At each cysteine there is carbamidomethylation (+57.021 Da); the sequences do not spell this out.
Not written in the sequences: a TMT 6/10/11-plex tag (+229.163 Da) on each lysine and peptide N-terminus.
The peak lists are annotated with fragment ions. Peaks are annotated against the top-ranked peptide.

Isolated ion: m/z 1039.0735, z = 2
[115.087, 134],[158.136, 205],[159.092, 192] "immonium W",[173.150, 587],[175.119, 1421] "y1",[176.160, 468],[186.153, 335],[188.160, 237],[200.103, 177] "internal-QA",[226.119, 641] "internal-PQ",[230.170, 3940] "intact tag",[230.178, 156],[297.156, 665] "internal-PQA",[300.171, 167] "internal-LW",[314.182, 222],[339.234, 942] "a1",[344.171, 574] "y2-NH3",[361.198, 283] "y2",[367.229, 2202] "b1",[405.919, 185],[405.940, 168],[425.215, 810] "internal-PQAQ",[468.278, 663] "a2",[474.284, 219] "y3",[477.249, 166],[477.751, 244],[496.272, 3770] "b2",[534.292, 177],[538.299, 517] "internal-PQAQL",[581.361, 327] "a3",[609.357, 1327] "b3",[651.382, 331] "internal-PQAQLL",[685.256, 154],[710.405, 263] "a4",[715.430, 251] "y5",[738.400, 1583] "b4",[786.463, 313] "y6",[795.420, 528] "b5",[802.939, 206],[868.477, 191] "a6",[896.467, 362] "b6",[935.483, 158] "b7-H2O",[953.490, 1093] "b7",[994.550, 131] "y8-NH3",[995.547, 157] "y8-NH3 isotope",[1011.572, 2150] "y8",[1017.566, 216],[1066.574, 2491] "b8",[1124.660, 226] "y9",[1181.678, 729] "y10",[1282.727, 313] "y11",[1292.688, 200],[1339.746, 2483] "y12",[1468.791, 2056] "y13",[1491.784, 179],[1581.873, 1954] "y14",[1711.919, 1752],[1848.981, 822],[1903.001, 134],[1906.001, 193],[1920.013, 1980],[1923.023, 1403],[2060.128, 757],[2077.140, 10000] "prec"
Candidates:
#1 HEIEGTGLPQAQLLWR (confidence 99%)
PTMs: only the fixed ones
Elemental formula: C91[13C]4H150N25[15N]O26
Mass error: +0.3 ppm
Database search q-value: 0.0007
Protein: Protein Niban 2 (NIBAN2, Q96TA1)
Species: Homo sapiens
Measured neutral mass: 2076.132 Da
Order taken from the database: P9-Q10, Q12-L13

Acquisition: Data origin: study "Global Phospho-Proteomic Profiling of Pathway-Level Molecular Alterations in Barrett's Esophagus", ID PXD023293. Sample source (organism): Homo sapiens. Conditions of this sample: material: esophageal biopsy; multiplexed: Barrett's esophagus, paired adjacent normal and non-Barrett's control biopsies. The peptides result from digestion with trypsin. The experiment used Q Exactive HF-X as its mass spectrometer. The peak lists were processed by MaxQuant, which moves fragments of known charge to their 1+ m/z.